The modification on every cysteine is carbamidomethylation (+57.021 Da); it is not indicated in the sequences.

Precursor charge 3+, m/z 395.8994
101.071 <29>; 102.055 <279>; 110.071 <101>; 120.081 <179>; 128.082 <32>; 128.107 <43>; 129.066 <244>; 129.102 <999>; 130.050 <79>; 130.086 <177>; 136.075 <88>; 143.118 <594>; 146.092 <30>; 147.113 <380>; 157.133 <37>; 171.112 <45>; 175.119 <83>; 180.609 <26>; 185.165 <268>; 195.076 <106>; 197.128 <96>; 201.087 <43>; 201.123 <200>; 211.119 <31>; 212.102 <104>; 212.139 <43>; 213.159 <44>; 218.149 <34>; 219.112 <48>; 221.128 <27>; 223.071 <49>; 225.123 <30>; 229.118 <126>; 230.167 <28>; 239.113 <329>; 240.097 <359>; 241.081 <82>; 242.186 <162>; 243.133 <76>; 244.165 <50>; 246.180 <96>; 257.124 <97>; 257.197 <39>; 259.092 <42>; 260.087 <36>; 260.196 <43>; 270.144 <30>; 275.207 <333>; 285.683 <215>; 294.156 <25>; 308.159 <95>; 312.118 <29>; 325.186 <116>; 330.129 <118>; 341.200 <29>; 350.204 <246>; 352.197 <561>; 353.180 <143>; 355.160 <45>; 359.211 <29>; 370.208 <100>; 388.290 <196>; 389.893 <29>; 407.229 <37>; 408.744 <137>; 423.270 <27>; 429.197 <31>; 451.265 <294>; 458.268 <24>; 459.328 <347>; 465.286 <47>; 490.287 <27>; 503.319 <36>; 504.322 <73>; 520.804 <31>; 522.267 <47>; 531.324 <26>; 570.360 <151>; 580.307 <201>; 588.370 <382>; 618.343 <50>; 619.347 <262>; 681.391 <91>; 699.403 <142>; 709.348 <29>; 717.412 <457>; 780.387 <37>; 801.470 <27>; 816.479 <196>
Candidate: QQIVEEALKK (confident, 99%)
PTMs: none; Monoisotopic mass: 1184.6765 Da; Precursor error: -0.1 ppm; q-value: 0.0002
Annotated peaks:
a1	101.071
imm. E	102.055
y1-H2O	129.102
y1-NH3	130.086
y1	147.113
int IV-CO	185.165
int EA	201.087
int VE-CO	201.123
int IV	213.159
int VE	229.118
y4^2	230.167
b2-H2O	239.113
b2-NH3	240.097
int EE-H2O	241.081
int LK	242.186
b2	257.124
y2-H2O	257.197
int EE	259.092
y2	275.207
y5-H2O^2	285.683
int EEA-H2O	312.118
int EEA	330.129
y6-H2O^2	350.204
b3-H2O	352.197
b3-NH3	353.180
y6^2	359.211
b3	370.208
y3	388.290
precursor-H2O^3	389.893
y7^2	408.744
int VEEA	429.197
b4-H2O	451.265
y4	459.328
y8^2	465.286
y9-NH3^2	520.804
y5-H2O	570.360
b5-H2O	580.307
y5	588.370
y6-H2O	699.403
b6-H2O	709.348
y6	717.412
b7-H2O	780.387
y7	816.479

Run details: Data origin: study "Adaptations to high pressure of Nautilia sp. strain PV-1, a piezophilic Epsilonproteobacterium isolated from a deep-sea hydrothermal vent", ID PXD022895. The material is from Nautilia sp. PV-1. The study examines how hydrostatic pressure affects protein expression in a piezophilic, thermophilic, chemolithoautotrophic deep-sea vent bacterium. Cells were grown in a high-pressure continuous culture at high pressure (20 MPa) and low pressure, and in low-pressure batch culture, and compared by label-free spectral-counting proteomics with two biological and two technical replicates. Recorded for this sample: strain: PV-1; material: cells; genome: NZ_CP026530. Proteins were subjected to digestion with trypsin. Instrument: Q Exactive HF.